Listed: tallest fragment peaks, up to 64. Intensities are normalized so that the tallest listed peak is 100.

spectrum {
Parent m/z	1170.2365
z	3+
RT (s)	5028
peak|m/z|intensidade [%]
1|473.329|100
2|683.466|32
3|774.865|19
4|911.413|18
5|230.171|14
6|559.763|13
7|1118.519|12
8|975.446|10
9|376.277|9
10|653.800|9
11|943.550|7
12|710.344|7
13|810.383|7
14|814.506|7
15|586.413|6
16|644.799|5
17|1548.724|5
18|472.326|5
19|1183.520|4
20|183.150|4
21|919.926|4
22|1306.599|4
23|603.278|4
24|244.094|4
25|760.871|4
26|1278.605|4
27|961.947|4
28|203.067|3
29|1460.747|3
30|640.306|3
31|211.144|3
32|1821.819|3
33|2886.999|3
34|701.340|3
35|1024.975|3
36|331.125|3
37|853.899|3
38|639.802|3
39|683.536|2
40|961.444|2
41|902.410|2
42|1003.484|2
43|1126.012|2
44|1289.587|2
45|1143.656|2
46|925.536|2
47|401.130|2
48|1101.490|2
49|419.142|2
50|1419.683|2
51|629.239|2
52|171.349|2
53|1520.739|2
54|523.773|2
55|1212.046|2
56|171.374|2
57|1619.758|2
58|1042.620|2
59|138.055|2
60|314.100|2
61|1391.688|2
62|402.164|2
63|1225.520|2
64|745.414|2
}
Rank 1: [+229.1629]-TREEEEDSTIEASDQVSDDTVEMPLPK[+229.1629] 99%
Theoretical neutral mass: 3507.6816 Da
Precursor error: +1.7 ppm
Explained intensity: 88%
Cleavages seen: 20 of 26
From protein: Nucleoprotein TPR (TPR, P12270)
Location: 1831-1857
Taxon: Homo sapiens
Fragment matches: int(PL-CO) at 183.150, int(DS) at 203.067, int(PL) at 211.144, intact tag at 230.171, int(DQ) at 244.094, int(SDQ) at 331.125, y(1) at 376.277, int(ASDQ) at 402.164, int(SDDT) at 419.142, y(2) at 473.329, b(7)^2 at 559.763, y(3) at 586.413, b(8)^2 at 603.278, b(9)-H2O^2 at 644.799, b(9)^2 at 653.800, y(4) at 683.466, b(10)-H2O^2 at 701.340, b(10)^2 at 710.344, b(11)^2 at 774.865, b(12)^2 at 810.383, y(5) at 814.506, b(13)^2 at 853.899, b(14)-H2O^2 at 902.410, b(14)^2 at 911.413, y(6)-H2O at 925.536, y(6) at 943.550, b(15)^2 at 975.446, b(6) at 1003.484, b(16)^2 at 1024.975, y(7) at 1042.620, b(7)-NH3 at 1101.490, b(7) at 1118.519, b(18)^2 at 1126.012, y(8) at 1143.656, b(19)^2 at 1183.520, b(20)-NH3^2 at 1225.520, a(9) at 1278.605, b(9) at 1306.599, a(10) at 1391.688, b(10) at 1419.683, y(11) at 1460.747, a(11) at 1520.739, b(11) at 1548.724, b(12) at 1619.758, b(14) at 1821.819

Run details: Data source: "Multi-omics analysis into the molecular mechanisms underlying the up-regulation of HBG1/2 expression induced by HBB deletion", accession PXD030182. Species: Homo sapiens. Recorded for this sample: strain: HUDEP2; material: cells; mixed conditions: wild type and HBB knockout. Peptides were produced with trypsin as the protease. Note that the data were acquired on LTQ Orbitrap with HCD fragmentation.